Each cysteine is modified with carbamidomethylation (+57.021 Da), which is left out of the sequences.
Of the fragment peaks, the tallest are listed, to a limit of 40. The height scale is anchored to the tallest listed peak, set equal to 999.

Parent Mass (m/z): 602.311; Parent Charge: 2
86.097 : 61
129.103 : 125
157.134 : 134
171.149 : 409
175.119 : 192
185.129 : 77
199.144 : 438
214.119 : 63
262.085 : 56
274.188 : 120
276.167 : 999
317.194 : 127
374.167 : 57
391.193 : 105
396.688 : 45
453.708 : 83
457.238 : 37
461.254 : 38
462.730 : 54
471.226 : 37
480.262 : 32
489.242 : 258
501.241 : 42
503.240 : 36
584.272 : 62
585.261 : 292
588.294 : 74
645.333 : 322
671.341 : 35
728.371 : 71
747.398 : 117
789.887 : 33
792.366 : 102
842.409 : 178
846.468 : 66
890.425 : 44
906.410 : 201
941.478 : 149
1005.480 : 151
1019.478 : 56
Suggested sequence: VVVNM[+15.9949]GVGDAAR
Est. probability: 0.99
Modifications: oxidation on M5; Formula: C49H86N16O17S; Cleavages seen: 7 of 11; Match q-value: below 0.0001; Protein: Large ribosomal subunit protein uL5 (rplE, Q0RRQ9); Observed mass: 1202.607 Da
Annotation:
a2	171.15
y1	175.12
b2	199.14
VN internal	214.12
NM[+15.9949] internal	262.09
y3	317.19
y8^2	396.69
y9^2	453.71
y5-H2O	471.23
y5	489.24
y10^2	503.24
y7	645.33
y8-CH4SO	728.37
y8	792.37
y9-CH4SO	842.41
y9	906.41
y10-CH4SO	941.48
y10	1005.48

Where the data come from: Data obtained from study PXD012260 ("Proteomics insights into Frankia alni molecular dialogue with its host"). Sample source (organism): Frankia alni ACN14a. Recorded for this sample: strain: ACN14a. The enzyme used for digestion was trypsin. These spectra were measured on Q Exactive.